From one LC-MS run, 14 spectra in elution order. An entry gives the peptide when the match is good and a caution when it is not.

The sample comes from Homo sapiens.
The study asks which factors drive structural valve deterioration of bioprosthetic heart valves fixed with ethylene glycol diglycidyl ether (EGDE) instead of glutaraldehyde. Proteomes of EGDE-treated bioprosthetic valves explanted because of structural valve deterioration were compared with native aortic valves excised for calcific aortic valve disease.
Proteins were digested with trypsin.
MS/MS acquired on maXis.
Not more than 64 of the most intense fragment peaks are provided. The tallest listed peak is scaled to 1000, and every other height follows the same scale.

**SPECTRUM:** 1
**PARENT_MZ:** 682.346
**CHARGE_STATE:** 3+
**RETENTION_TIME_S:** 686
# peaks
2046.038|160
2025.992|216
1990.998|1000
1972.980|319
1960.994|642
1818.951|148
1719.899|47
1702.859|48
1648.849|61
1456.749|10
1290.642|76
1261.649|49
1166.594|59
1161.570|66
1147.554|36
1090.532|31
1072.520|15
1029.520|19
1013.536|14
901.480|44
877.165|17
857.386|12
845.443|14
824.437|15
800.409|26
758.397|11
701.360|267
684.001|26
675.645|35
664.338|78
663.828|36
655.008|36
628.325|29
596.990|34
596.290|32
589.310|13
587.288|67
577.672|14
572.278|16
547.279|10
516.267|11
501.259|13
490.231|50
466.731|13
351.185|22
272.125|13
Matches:
  GDVAFVK[+162.0528]HQTVPQNTGGK (prob. 40%)
Assignments: b3 (272.125), y7^2+ (351.185), b5 (490.231), y6-17 (587.288), b11-18^2+ (663.828), b11-17^2+ (664.338), y7 (701.360), y9 (901.480), y10 (1029.520), y11 (1166.594), y12 (1456.749), y14 (1702.859)

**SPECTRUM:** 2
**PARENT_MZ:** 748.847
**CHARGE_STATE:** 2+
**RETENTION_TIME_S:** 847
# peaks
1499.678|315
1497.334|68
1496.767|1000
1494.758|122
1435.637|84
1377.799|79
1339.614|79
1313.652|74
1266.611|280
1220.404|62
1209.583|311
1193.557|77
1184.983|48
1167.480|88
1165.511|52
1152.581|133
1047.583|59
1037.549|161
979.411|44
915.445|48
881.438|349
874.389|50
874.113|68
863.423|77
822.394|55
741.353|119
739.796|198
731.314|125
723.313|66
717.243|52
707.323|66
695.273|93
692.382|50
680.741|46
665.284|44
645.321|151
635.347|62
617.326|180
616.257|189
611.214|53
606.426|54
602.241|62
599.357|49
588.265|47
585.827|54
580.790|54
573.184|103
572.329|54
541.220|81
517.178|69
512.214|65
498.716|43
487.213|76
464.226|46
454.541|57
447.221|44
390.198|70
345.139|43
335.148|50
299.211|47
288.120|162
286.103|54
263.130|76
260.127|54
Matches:
  [+57.0215]-TEGDGVYTLNNEK (prob. 30%)
  TE[+57.0215]GDGVYTLNNEK (prob. 10%)
Assignments for the leading candidate: a2 (260.127), b2 (288.120), b3 (345.139), y3 (390.198), y4-17 (487.213), a6 (588.265), b6 (616.257), y5 (617.326), y7-18 (863.423), y7 (881.438), y11 (1209.583)

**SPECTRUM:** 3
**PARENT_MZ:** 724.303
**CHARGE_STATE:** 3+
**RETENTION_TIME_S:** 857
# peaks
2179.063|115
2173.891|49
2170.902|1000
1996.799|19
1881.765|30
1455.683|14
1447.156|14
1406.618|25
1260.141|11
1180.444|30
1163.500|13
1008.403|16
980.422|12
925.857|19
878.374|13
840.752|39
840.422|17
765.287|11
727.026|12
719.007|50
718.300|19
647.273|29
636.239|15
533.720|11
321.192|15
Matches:
  [+57.0215]-VHKEC[+57.0215]C[+57.0215]HGDLLEC[+57.0215]ADDR (prob. 15%)
  VHKEC[+57.0215]C[+57.0215]H[+57.0215]GDLLEC[+57.0215]ADDR (prob. 5%)
  VH[+57.0215]KEC[+57.0215]C[+57.0215]HGDLLEC[+57.0215]ADDR (prob. 5%)
  VHK[+57.0215]EC[+57.0215]C[+57.0215]HGDLLEC[+57.0215]ADDR (prob. 5%)
Assignments for the leading candidate: y5 (636.239), b10^2+ (647.273), precursor-18^3+ (718.300), y6 (765.287), y7 (878.374), a7 (980.422), b7 (1008.403), y10 (1163.500), b9 (1180.444), b11 (1406.618), b15 (1881.765), b16 (1996.799), precursor (2170.902)

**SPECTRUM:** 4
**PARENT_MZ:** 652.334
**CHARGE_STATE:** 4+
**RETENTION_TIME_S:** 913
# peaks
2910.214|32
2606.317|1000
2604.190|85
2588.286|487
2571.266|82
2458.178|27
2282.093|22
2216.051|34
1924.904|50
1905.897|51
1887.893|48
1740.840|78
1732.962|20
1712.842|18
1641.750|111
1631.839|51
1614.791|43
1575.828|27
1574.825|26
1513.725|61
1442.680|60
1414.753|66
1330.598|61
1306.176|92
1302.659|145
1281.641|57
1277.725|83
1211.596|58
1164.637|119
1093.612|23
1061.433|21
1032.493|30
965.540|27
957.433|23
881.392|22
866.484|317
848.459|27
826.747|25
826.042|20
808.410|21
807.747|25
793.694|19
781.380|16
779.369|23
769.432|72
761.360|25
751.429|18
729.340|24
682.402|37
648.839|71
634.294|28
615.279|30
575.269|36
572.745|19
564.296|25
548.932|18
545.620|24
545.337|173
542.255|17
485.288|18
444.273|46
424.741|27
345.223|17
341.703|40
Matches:
  KPVDEYK[+57.0215]DC[+57.0215]HLAQVPSHTVVAR (prob. 15%)
  [+57.0215]-KPVDEYKDC[+57.0215]HLAQVPSHTVVAR (prob. 15%)
  KPVDE[+57.0215]YKDC[+57.0215]HLAQVPSHTVVAR (prob. 10%)
  KPVDEYKD[+57.0215]C[+57.0215]HLAQVPSHTVVAR (prob. 10%)
Assignments for the leading candidate: y6^2+ (341.703), y3 (345.223), y8-18^2+ (424.741), y5 (545.337), y6 (682.402), y7-18 (751.429), y19^3+ (761.360), y7 (769.432), y21^3+ (826.747), y8-18 (848.459), y8 (866.484), y9 (965.540), b8 (1032.493), y10 (1093.612), y11 (1164.637), y12 (1277.725), b11 (1442.680), b12 (1513.725), y14 (1574.825), y14 13C (1575.828), b13 (1641.750), a14 (1712.842), b14 (1740.840), b16 (1924.904), y19 (2282.093), precursor (2606.317)

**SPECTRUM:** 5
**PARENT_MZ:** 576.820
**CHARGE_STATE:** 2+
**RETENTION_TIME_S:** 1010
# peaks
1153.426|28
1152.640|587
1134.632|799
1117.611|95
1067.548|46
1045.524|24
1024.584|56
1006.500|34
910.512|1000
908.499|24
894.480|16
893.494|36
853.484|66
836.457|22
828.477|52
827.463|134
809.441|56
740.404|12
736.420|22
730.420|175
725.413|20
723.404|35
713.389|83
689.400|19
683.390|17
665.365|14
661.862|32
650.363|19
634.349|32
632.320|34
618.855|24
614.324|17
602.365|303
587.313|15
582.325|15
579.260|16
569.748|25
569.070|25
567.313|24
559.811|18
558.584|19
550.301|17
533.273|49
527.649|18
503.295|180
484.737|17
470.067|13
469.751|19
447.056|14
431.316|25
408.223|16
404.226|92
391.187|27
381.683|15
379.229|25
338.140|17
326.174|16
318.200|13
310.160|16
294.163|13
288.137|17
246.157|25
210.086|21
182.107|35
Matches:
  ELT[-18.0106]PQVVSAAR (prob. 90%)
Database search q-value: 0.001
Source protein: Vinculin (VCL, P18206)
Residues: 670-680
Organism: Homo sapiens
Assignments: y2 (246.157), b3 (326.174), y4 (404.226), int(T[-18.0106]PQV) (408.223), y5 (503.295), b5-18 (533.273), int(PQVVSA) (582.325), y6 (602.365), b6 (650.363), y7-17 (713.389), y7 (730.420), y8 (827.463), b8 (836.457), y9-17 (893.494), y9 (910.512), precursor (1152.640)

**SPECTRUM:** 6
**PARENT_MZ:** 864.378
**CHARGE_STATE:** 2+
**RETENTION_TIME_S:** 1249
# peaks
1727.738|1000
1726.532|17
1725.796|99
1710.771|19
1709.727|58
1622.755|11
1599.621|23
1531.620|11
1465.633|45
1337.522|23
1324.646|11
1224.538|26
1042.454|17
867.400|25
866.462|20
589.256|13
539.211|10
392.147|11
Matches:
  FDEFFSEGC[+57.0215]APGSKK, carrying a sodium ion in place of a proton (+21.982 Da) at an undetermined site (prob. 40%)
Assignments: b3 (392.147), b4 (539.211), y10 (1042.454), y13 (1465.633), precursor (1727.738)

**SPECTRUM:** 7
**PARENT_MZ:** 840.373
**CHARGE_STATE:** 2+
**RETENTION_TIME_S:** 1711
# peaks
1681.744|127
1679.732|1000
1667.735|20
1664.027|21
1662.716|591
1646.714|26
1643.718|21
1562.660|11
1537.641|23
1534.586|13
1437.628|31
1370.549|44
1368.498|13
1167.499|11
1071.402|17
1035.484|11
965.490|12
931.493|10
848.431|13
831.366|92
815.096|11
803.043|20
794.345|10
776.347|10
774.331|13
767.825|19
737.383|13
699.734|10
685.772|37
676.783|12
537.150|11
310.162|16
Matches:
  QNC[+57.0215]ELFEQLGEYK + a sodium ion in place of a proton (+21.982 Da) (site open) (prob. 40%)
Assignments: y6 (737.383), y12-17^2+ (767.825), b6-18 (774.331), y12^2+ (776.347), precursor-18^2+ (831.366), y8 (1035.484), b8 (1071.402), b11 (1370.549), y11 (1437.628), precursor (1679.732)

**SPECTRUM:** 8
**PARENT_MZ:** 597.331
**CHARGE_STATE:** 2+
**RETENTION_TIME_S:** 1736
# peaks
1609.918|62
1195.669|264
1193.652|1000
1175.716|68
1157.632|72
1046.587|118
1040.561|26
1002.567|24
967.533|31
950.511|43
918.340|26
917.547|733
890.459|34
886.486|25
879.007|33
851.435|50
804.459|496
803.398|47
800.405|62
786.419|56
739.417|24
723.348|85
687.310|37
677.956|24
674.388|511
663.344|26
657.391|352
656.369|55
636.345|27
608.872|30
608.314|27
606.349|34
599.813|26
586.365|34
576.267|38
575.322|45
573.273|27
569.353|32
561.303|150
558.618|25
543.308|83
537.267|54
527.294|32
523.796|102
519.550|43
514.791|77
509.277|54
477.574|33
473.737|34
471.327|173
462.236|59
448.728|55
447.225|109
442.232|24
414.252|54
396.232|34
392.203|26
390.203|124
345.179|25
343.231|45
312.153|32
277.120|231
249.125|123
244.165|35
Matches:
  FELFADKVPK (prob. 99%)
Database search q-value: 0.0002
Source protein: Peptidyl-prolyl cis-trans isomerase A (PPIA, P62937)
Residues: 22-31
Organism: Homo sapiens
Assignments: y2 (244.165), a2 (249.125), b2 (277.120), y3 (343.231), b3 (390.203), int(LFAD) (447.225), int(FADK) (462.236), y4 (471.327), a4 (509.277), y9-18^2+ (514.791), y9^2+ (523.796), b4 (537.267), y5 (586.365), b5 (608.314), y6 (657.391), b6 (723.348), y7 (804.459), b7 (851.435), y8 (917.547), b8 (950.511), y9 (1046.587), precursor (1193.652)

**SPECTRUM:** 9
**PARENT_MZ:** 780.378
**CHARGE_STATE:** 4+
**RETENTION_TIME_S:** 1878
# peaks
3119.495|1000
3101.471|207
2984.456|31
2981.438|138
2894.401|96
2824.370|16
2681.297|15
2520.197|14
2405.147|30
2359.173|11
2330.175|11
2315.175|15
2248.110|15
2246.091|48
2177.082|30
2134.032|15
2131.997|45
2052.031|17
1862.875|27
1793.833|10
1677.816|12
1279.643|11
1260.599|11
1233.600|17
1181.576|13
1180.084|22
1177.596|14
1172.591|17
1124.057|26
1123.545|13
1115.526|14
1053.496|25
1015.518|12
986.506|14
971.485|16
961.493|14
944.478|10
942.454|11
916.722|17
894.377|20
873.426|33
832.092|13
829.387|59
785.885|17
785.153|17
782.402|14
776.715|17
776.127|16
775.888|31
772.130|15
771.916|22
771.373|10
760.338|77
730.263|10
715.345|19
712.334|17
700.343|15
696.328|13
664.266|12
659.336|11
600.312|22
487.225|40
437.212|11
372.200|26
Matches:
  HSTIFENLANKADRDQYELLC[+57.0215]LDNT[-18.0106]R (prob. 75%)
  HSTIFENLANKADRDQYELLC[+57.0215]LD[-18.0106]NTR (prob. 10%)
Source protein: Serotransferrin (TF, P02787)
Residues: 226-251
Organism: Homo sapiens
Assignments for the leading candidate: y3 (372.200), y7^2+ (437.212), y4 (487.225), y5 (600.312), b6 (715.345), y6 (760.338), precursor-18^4+ (775.888), precursor-17^4+ (776.127), b7 (829.387), y7 (873.426), b8 (942.454), y8 (986.506), y17^2+ (1053.496), b19^2+ (1123.545), b20^2+ (1180.084), y10-18 (1260.599), y13 (1677.816), b19 (2246.091), b20 (2359.173), y24 (2894.401), y25 (2981.438)

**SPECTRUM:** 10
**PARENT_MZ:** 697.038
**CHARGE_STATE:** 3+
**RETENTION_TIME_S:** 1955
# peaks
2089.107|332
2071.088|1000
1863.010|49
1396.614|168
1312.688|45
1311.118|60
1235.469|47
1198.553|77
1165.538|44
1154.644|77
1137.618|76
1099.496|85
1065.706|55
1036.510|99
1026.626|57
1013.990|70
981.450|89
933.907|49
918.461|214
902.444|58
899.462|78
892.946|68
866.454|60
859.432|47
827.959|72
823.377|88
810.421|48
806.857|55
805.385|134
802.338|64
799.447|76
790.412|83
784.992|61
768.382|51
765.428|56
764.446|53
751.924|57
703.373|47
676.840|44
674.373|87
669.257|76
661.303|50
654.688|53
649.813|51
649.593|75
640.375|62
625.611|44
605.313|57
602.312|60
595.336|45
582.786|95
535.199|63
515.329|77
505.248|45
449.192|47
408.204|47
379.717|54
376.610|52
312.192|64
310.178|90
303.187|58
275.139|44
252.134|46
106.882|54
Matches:
  [+57.0215]-EPAHLMSLFGGKPMIIYK (prob. 15%)
  EPAH[+57.0215]LMSLFGGKPMIIYK (prob. 15%)
  E[+57.0215]PAHLMSLFGGKPMIIYK (prob. 5%)
Assignments for the leading candidate: y2 (310.178), b5 (605.313), y6 (764.446), b14-18^2+ (768.382), y14^2+ (799.447), b7-18 (805.385), b7 (823.377), b8-18 (918.461), precursor (2089.107)

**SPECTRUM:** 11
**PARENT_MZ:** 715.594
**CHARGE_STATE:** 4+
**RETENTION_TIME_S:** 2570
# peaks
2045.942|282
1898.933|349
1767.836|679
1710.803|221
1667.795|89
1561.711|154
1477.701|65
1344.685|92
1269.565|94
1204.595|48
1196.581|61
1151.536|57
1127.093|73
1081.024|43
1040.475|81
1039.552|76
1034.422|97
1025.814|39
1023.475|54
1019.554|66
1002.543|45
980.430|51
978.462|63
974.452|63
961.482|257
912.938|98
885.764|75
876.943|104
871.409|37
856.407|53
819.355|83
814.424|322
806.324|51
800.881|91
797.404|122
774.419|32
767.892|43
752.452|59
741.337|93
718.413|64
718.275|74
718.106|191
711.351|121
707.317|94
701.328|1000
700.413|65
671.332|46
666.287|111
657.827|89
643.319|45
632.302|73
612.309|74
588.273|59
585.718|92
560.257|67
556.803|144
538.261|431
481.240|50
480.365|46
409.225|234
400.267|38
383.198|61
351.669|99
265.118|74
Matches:
  [+57.0215]-DVC[+57.0215]KNYAEAKDVFLGMFLYEYAR (prob. 15%)
  DVC[+57.0215]KNYAEAK[+57.0215]DVFLGMFLYEYAR (prob. 10%)
  DVC[+57.0215]KNYAEAKD[+57.0215]VFLGMFLYEYAR (prob. 5%)
Assignments for the leading candidate: y3 (409.225), y7^2+ (481.240), y4 (538.261), b4 (560.257), y5 (701.328), y6 (814.424), b6-18 (819.355), y7 (961.482), b17^2+ (1023.475), b14 (1710.803), b15 (1767.836), b17 (2045.942)

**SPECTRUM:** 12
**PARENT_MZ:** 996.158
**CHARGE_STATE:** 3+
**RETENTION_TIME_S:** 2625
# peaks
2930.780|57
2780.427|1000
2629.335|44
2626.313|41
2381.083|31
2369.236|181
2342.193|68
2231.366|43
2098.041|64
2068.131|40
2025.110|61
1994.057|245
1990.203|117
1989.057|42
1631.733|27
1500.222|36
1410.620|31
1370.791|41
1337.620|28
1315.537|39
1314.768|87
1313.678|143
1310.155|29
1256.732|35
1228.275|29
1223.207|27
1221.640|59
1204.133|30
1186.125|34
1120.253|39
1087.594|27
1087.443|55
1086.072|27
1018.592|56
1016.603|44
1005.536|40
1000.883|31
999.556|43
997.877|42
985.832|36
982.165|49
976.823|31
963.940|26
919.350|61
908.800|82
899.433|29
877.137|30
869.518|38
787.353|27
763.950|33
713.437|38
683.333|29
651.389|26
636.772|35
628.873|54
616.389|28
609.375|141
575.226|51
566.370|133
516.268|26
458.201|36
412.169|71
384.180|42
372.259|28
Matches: no reliable match

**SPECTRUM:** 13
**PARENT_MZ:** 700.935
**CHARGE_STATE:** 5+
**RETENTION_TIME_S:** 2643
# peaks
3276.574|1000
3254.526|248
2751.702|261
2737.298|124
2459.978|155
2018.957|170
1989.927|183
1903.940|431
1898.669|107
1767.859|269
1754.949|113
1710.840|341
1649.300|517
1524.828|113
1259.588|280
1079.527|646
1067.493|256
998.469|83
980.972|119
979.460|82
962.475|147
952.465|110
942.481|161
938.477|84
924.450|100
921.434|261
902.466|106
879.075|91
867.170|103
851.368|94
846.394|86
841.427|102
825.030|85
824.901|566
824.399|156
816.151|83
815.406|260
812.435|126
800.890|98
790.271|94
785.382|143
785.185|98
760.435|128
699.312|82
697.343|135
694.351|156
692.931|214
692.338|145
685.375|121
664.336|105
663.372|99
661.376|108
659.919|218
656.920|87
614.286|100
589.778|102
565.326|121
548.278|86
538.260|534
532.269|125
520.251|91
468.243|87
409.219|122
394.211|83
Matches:
  [+57.0215]-YPIEHGIVTNWDDMEKIWHHTFYNELR (prob. 30%)
Assignments: int(KIWH) (565.326), y26^5+ (656.920), y5 (694.351), b5 (697.343), y6-17 (824.399), y6 (841.427), y7-18 (924.450), y7 (942.481), y14^2+ (952.465), y16^2+ (1067.493), y8 (1079.527), y19-17^2+ (1259.588), y14 (1903.940), y15 (2018.957)

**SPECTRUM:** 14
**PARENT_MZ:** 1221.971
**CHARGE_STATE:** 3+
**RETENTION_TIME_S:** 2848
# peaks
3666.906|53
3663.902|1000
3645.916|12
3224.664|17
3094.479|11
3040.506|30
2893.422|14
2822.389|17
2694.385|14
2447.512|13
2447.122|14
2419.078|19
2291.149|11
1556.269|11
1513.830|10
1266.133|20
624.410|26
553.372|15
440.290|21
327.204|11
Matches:
  [+43.0058]-ALVLIAFAQYLQQC[+57.0215]PFEDHVKLVNEVTEFAK (prob. 30%)
Assignments: b3 (327.204), b4 (440.290), b5 (553.372), b6 (624.410), y21^2+ (1266.133), y13 (1513.830), y26^2+ (1556.269), y23 (2822.389), y24 (2893.422), y25 (3040.506), y26-17 (3094.479), precursor (3663.902)